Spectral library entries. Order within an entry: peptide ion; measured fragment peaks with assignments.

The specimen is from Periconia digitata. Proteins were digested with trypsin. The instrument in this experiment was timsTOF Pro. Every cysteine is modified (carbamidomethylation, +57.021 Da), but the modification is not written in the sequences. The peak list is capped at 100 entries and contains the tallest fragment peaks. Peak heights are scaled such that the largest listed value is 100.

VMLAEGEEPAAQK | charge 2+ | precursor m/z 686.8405
[229.115, 2]
[231.008, 2]
[231.114, 5] (b_2)
[275.165, 2]
[299.178, 1]
[312.097, 2]
[314.084, 1]
[314.170, 3] (int. LAE)
[344.198, 10] (b_3)
[345.886, 2]
[355.119, 1]
[400.208, 1]
[410.205, 1]
[413.227, 2]
[415.237, 4] (b_4)
[431.193, 3]
[438.214, 2]
[447.199, 4]
[479.225, 1]
[480.220, 4]
[495.236, 1]
[513.308, 1]
[514.296, 12] (y_5)
[515.740, 2]
[516.188, 3]
[530.240, 2]
[544.272, 5] (b_5)
[556.801, 2]
[562.770, 2]
[563.275, 3] (y_11-NH3 2+)
[572.277, 4]
[575.328, 3]
[595.278, 1]
[599.300, 2]
[600.714, 3]
[611.270, 2]
[615.263, 4]
[621.292, 1]
[623.331, 2]
[624.276, 2]
[628.304, 3] (y_12-H2O 2+)
[629.275, 1]
[635.339, 1]
[637.305, 3] (y_12 2+)
[643.340, 15] (y_6)
[661.287, 2]
[666.251, 2]
[669.814, 3]
[677.838, 1] (precursor-H2O 2+)
[678.338, 3]
[678.749, 2]
[683.281, 3]
[689.287, 2]
[704.262, 2]
[710.321, 1]
[711.406, 2]
[721.367, 2]
[730.359, 7]
[752.379, 3]
[755.325, 3]
[761.324, 3]
[772.379, 9] (y_7)
[809.361, 1]
[812.359, 6]
[828.644, 2]
[829.399, 66] (y_8)
[832.656, 2]
[840.453, 2]
[841.453, 4]
[859.382, 3] (b_8)
[860.382, 9]
[865.380, 3]
[867.436, 2]
[912.488, 2]
[913.490, 4]
[922.404, 1]
[947.463, 2]
[953.490, 2]
[956.239, 3]
[958.442, 43] (y_9)
[958.543, 2]
[968.435, 2]
[995.459, 2]
[999.527, 5]
[1011.473, 4] (y_10-H2O)
[1028.778, 2]
[1029.475, 58] (y_10)
[1030.195, 1]
[1030.778, 2]
[1031.486, 4]
[1031.918, 1]
[1056.346, 1]
[1142.563, 27] (y_11)
[1144.572, 6]
[1201.677, 4]
[1252.636, 3]
[1273.596, 3] (y_12)
[1353.656, 16]
[1371.688, 100]
[1374.520, 14]
Posterior probability: 99%

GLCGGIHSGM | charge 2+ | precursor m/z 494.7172
[218.735, 2]
[230.112, 6]
[231.111, 3]
[251.194, 1]
[257.112, 2]
[276.032, 2]
[288.201, 13]
[318.121, 5]
[329.175, 3]
[337.200, 6]
[351.170, 4]
[357.209, 2]
[359.234, 3]
[365.197, 3]
[366.030, 2]
[396.160, 2]
[397.237, 5]
[400.656, 5] (y_8-H2O 2+)
[403.225, 4]
[409.662, 5] (y_8 2+)
[424.245, 3]
[431.163, 16] (y_4)
[432.189, 1]
[444.202, 5]
[449.261, 4]
[452.216, 4]
[455.206, 2]
[457.201, 8] (y_9-H2O 2+)
[473.255, 4]
[479.218, 2]
[480.192, 4]
[481.247, 3]
[485.760, 2]
[491.231, 4]
[506.265, 2]
[509.190, 2]
[515.268, 4]
[519.276, 1]
[521.244, 2]
[525.208, 8]
[544.253, 11] (y_5)
[548.224, 3]
[554.291, 3]
[555.329, 8]
[570.268, 7]
[581.251, 2]
[583.363, 2]
[601.272, 7] (y_6)
[612.256, 8]
[612.372, 6]
[617.382, 4]
[625.396, 3]
[631.253, 2]
[631.337, 22]
[633.487, 4]
[640.283, 12] (y_7-H2O)
[641.392, 3]
[641.461, 1]
[652.247, 3]
[655.910, 2]
[658.227, 7]
[658.296, 64] (y_7)
[659.403, 12]
[660.298, 2]
[662.164, 4]
[662.485, 2]
[663.817, 3]
[668.577, 2]
[669.279, 4]
[679.329, 3]
[687.300, 2]
[688.289, 6]
[688.409, 2]
[695.327, 4] (b_7)
[700.348, 11]
[713.377, 2]
[722.427, 1]
[727.435, 3]
[730.406, 29]
[737.302, 5]
[747.395, 4]
[758.482, 30]
[759.474, 3]
[788.536, 1]
[800.311, 8] (y_8-H2O)
[801.459, 3]
[802.308, 12]
[804.830, 4]
[818.324, 100] (y_8)
[818.638, 1]
[820.512, 2]
[820.883, 3]
[825.400, 2]
[859.466, 9]
[869.435, 1]
[969.509, 8]
Posterior probability: 99%

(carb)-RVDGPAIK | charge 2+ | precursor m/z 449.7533
[276.627, 1]
[339.197, 1] (int. GPAI)
[397.180, 4] (b_3-NH3)
[399.218, 1]
[413.211, 1]
[414.206, 13] (b_3)
[419.734, 1]
[432.234, 1]
[436.172, 1]
[454.210, 3]
[464.224, 1]
[471.227, 41] (b_4)
[485.302, 8] (y_5)
[551.253, 2] (b_5-NH3)
[567.289, 2]
[568.293, 9]
[575.275, 1]
[580.240, 1]
[583.312, 1]
[585.305, 1]
[593.314, 2]
[594.293, 9]
[596.310, 11]
[600.329, 5] (y_6)
[611.320, 44] (a_6)
[622.286, 13] (b_6-NH3)
[639.090, 2]
[639.315, 100] (b_6)
[668.422, 1]
[681.400, 2]
[688.355, 2]
[693.365, 2]
[699.395, 2] (y_7)
[707.377, 12]
[709.398, 5]
[724.405, 47] (a_7)
[726.413, 1]
[735.372, 9] (b_7-NH3)
[737.367, 1]
[752.399, 38] (b_7)
[753.250, 1]
[769.423, 1]
[770.413, 5]
[855.503, 11]
[881.479, 18]
[898.500, 69] (precursor)
[1103.517, 4]
Posterior probability: 85%